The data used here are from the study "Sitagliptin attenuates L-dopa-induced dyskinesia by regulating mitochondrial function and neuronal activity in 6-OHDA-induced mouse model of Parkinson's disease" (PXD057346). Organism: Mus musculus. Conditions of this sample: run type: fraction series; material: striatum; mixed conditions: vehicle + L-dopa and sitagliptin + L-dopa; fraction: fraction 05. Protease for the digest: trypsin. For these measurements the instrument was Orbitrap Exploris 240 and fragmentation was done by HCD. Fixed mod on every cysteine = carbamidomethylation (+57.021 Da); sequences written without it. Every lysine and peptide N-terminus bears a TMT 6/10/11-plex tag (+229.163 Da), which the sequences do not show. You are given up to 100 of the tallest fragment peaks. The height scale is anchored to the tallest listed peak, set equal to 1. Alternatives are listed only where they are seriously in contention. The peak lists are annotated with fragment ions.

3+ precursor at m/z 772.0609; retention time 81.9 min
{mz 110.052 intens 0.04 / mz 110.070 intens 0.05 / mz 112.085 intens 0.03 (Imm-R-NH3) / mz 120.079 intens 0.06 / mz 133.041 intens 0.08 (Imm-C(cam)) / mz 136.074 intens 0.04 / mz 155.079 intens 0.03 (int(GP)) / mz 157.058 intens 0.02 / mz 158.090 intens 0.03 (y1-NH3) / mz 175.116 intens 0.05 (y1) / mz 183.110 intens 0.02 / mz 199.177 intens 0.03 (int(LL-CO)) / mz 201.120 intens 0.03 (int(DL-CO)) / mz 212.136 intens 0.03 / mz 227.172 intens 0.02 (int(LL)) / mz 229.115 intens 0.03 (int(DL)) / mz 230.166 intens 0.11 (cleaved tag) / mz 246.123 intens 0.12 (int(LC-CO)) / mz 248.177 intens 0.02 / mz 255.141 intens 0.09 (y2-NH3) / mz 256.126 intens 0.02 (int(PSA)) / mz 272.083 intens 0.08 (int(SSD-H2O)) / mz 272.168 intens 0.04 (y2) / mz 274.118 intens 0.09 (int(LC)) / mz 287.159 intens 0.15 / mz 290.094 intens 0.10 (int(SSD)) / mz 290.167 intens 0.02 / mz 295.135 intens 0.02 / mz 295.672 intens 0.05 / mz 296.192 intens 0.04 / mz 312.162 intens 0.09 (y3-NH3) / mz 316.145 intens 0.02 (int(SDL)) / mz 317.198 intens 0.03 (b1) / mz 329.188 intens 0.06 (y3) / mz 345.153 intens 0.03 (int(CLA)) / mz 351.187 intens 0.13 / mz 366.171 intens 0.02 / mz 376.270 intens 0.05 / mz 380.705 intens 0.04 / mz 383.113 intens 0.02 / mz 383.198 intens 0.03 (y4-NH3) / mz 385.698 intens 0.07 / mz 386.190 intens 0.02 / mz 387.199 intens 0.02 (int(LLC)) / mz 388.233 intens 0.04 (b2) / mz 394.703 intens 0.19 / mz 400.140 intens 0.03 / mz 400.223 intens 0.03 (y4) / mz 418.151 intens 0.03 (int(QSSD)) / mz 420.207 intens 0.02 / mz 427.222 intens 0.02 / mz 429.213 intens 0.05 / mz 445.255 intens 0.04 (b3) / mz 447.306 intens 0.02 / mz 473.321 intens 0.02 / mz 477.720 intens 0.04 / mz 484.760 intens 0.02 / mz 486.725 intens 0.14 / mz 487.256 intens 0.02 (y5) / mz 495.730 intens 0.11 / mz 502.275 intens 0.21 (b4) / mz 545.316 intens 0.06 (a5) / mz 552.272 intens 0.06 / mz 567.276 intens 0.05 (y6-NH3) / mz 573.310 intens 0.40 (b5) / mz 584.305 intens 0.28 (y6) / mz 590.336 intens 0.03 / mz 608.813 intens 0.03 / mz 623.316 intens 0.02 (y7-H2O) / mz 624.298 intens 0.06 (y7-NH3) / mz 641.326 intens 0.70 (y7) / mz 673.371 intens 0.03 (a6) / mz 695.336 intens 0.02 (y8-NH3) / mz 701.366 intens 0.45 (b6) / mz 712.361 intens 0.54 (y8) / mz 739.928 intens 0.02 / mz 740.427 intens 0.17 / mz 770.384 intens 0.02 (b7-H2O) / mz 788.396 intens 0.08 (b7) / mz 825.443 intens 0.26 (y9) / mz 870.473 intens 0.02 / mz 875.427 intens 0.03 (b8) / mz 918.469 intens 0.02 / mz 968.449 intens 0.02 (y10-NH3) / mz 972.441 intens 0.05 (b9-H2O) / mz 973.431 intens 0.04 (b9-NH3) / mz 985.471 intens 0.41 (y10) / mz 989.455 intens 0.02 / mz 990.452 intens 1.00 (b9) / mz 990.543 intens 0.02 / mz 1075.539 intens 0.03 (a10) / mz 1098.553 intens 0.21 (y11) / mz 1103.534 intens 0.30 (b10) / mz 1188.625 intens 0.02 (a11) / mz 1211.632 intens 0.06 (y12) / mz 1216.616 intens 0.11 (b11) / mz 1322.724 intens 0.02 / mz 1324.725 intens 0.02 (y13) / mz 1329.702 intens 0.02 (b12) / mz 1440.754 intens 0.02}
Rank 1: SAGGAQSSDLLLCLAGPSAGPR
Certainty: firm
Monoisotopic mass: 2313.1950 Da
Explained intensity: 78%
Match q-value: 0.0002
Protein match: Probable inactive tRNA-specific adenosine deaminase-like protein 3 (Adat3, Q6PAT0)
Observed mass: 2313.161 Da
Order not shown by the fragments: none